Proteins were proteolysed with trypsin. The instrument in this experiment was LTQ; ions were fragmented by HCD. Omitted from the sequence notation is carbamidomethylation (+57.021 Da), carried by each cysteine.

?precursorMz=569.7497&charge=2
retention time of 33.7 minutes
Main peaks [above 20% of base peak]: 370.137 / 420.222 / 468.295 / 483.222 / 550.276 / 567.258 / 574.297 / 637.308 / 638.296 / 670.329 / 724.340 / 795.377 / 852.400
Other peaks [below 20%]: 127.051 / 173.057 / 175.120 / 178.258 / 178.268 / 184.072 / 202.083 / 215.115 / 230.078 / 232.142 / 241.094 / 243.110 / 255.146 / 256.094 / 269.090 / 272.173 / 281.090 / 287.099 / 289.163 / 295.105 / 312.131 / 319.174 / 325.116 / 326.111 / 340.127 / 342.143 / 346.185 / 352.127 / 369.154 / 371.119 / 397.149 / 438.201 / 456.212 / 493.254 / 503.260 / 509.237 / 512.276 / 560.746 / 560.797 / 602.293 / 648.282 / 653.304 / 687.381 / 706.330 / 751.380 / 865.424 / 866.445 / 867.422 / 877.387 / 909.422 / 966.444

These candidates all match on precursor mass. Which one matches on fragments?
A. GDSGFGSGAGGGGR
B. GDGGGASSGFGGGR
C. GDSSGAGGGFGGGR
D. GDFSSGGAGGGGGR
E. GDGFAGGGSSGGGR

Best fit: B
The b and y ions that match come to 6 for A, 15 for B, 8 for C, 6 for D and 8 for E.

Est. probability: 99%
Annotated peaks: b2 = 173.057, y1 = 175.120, a3 = 202.083, y2-NH3 = 215.115, b3 = 230.078, y2 = 232.142, int(GGGA) = 243.110, b4-H2O = 269.090, b4 = 287.099, y3 = 289.163, b5-H2O = 326.111, y4 = 346.185, b6-H2O = 397.149, y5 = 493.254, y6 = 550.276, p-H2O 2+ = 560.746, y7 = 637.308, y8-H2O = 706.330, y8 = 724.340, y9 = 795.377, y10 = 852.400, y11 = 909.422, y12 = 966.444
Probably mixed in: EGSNLAM(+15.99)TSGR, charge 2, m/z 569.76; its peaks: y3 = 319.174, y4 = 420.222, y5 = 567.258, y6 = 638.296, y7 = 751.380, y8 = 865.424